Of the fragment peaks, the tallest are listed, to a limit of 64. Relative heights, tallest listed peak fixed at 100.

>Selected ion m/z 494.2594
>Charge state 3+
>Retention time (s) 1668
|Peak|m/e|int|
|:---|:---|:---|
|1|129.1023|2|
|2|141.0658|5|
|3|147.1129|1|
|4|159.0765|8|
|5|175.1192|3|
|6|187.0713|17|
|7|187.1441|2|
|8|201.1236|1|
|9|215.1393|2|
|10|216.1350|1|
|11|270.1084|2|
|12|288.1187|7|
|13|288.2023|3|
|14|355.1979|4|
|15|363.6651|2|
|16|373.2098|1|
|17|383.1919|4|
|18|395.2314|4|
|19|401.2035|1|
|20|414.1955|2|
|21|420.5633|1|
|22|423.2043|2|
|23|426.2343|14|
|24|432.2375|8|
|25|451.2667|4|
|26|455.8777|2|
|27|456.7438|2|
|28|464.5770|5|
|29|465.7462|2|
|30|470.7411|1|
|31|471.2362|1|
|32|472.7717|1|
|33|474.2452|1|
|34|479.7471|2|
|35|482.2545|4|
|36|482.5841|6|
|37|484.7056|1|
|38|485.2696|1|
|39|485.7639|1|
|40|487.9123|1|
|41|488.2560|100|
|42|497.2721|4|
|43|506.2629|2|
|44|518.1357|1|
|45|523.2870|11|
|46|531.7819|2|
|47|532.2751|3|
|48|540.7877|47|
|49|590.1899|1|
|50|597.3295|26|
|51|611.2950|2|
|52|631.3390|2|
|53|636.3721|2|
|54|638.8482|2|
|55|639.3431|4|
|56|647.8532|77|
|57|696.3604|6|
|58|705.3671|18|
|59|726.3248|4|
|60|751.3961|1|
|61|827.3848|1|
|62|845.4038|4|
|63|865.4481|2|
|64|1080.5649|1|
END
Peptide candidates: {"ADTISKNDLQTFK": "99%"}
PTMs: none | Theoretical neutral mass: 1479.7569 Da | Precursor mass error: -0.4 ppm | Backbone bonds with an ion: 11 of 12
Fragment ions:
* 147.1129 = y1
* 395.2314 = y3
* 523.2870 = y4
* 636.3721 = y5
* 751.3961 = y6
* 865.4481 = y7
* 497.2721 = y8^2+
* 1080.5649 = y9
* 540.7877 = y9^2+
* 597.3295 = y10^2+
* 647.8532 = y11^2+
* 432.2375 = y11^3+
* 705.3671 = y12^2+
* 187.0713 = b2
* 288.1187 = b3
* 401.2035 = b4
* 845.4038 = b8
* 423.2043 = b8^2+
* 479.7471 = b9^2+
* 129.1023 = y1-H2O
* 506.2629 = y4-NH3
* 531.7819 = y9-H2O^2+
* 532.2751 = y9-NH3^2+
* 638.8482 = y11-H2O^2+
* 639.3431 = y11-NH3^2+
* 696.3604 = y12-H2O^2+
* 270.1084 = b3-H2O
* 383.1919 = b4-H2O
* 827.3848 = b8-H2O
* 414.1955 = b8-H2O^2+
* 470.7411 = b9-H2O^2+
* 471.2362 = b9-NH3^2+
* 159.0765 = a2
* 373.2098 = a4
* 488.2560 = p-H2O^3+
* 187.1441 = int(TI-CO)
* 201.1236 = int(IS)
* 215.1393 = int(TI)
* 216.1350 = int(SK)

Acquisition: The sample: run type: standard. Fragmentation used: HCD. Material: synthetic peptides.